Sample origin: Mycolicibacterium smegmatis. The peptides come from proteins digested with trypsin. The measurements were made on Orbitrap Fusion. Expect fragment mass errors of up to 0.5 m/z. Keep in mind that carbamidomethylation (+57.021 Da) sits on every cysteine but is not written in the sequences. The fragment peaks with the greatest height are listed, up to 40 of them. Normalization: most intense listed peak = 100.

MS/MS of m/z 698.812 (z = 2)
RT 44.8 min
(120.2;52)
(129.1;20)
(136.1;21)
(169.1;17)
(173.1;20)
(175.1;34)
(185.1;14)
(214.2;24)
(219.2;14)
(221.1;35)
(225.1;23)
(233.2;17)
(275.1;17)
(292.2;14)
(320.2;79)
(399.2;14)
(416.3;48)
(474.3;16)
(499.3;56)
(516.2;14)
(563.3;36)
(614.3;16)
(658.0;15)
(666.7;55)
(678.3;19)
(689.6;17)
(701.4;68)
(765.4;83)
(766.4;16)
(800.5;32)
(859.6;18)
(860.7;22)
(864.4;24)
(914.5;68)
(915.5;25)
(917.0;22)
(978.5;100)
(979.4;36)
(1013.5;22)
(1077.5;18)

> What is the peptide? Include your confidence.
DGFVNVSDM[+15.9949]PGSR
Chance of being right: 99%
Also possible: none close

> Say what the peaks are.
{"imm. F": 120.2, "b2": 173.1, "y1": 175.1, "a3": 292.2, "b3": 320.2, "y4-NH3": 399.2, "y4": 416.3, "b5-NH3": 516.2, "y5": 563.3, "b6-H2O": 614.3, "y6": 678.3, "b7-H2O": 701.4, "y7": 765.4, "y7 iso1": 766.4, "y8": 864.4, "y9": 978.5, "y9 iso1": 979.4, "y10": 1077.5}

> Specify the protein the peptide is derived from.
Immunogenic protein MPB64/MPT64 (MSMEG_1051, A0QRB0), residues 77 to 89.

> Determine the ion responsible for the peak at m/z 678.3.
mz=678.3; ion=y6; description=the last 6 residues (DMPGSR), charge 1+